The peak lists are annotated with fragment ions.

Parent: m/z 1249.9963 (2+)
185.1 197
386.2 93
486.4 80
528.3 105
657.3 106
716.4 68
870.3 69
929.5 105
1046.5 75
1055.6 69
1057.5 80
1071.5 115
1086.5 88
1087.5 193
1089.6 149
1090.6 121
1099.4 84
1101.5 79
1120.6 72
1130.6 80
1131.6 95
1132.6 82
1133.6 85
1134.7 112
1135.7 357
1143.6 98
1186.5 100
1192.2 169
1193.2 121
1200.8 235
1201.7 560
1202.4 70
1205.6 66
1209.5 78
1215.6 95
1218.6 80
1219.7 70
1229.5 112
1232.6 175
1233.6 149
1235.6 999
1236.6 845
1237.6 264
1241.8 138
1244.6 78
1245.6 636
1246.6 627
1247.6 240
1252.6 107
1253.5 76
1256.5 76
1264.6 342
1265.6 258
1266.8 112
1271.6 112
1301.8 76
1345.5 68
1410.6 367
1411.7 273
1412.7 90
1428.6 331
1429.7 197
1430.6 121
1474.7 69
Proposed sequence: unidentified
Measured neutral mass: 2497.978 Da

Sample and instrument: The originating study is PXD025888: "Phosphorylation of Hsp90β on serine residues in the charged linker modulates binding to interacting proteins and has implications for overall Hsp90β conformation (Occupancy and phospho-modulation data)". Sample organism: Homo sapiens. MS instrument: Orbitrap Fusion. The fragment scans are low resolution (about ±0.5 m/z).